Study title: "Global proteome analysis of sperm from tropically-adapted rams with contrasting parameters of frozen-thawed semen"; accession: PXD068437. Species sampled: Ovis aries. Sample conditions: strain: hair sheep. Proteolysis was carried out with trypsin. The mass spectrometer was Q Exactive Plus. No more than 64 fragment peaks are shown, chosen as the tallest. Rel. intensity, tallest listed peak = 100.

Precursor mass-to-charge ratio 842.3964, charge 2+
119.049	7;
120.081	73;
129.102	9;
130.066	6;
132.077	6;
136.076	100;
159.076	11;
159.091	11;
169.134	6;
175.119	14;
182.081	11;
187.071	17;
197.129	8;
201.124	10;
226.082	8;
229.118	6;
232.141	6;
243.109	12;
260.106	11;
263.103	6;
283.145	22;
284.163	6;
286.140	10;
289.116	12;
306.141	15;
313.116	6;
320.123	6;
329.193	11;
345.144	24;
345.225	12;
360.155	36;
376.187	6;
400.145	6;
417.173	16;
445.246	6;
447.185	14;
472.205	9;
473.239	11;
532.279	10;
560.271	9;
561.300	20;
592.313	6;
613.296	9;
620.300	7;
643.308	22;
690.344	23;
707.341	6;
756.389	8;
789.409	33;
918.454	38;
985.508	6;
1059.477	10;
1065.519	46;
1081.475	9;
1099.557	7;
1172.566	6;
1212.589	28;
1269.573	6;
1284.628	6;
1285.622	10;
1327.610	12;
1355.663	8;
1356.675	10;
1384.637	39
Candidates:
1. DALGDFFEVESELGR	99%
Chemical formula: C74H110N18O27; Monoisotopic mass: 1682.7788 Da; Intensity explained: 42%; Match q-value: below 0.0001; Order not fixed by the main ion series: D1-A2, S11-E12
Fragment assignments:
120.081 immonium F
1065.519 y9
1384.637 y12
918.454 y8
789.409 y7
1212.589 y10
690.344 y6
561.300 y5
187.071 b2
175.119 y1
1327.610 y11
345.225 y3
159.076 a2
286.140 int(LGD)
472.205 b5
320.123 int(GDF)
232.141 y2
376.187 int(FEV)